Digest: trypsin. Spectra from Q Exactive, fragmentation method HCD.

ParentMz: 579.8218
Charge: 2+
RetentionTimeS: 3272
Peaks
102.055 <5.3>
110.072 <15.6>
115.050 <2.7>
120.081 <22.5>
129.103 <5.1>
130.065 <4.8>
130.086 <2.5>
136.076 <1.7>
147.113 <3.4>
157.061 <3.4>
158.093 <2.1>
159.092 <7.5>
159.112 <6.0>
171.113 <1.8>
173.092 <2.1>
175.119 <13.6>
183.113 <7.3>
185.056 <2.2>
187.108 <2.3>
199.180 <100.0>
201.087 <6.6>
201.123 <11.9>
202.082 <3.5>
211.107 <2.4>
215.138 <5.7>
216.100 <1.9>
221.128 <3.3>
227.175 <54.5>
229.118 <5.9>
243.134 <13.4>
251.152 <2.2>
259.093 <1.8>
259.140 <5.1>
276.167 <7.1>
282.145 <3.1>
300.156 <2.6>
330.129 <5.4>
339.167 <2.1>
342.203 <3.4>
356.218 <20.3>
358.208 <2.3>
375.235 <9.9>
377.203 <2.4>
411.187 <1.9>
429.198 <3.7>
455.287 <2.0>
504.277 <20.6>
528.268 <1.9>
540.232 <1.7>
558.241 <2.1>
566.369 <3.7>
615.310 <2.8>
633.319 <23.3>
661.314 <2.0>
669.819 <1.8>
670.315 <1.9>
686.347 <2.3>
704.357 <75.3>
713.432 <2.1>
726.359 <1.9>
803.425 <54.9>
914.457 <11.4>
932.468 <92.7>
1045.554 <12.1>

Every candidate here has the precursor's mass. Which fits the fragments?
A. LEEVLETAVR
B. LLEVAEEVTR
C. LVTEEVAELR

B
Matches (b and y ions) = 3 for A, 12 for B and 2 for C.

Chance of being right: 99%
Labelled peaks: a2 199.18, y8 932.47, y6 704.36, y7 803.43, b2 227.18, y5 633.32, y4 504.28, b3 356.22, y1 175.12, int LE 243.13, y9 1045.55, int VT 201.12, y8-H2O 914.46, y3 375.24, int VT-H2O 183.11, y2 276.17, int AE 201.09, int EV 229.12, int LE-CO 215.14, int AEE 330.13, imm E 102.06, y2-NH3 259.14, int EVAE 429.20, int LEV 342.20, int EVA-H2O 282.15, y5-H2O 615.31, int EVA 300.16, int EV-H2O 211.11, y6-H2O 686.35, y3-NH3 358.21, y1-NH3 158.09, int AE-CO 173.09, b4 455.29, int EE 259.09, int VA 171.11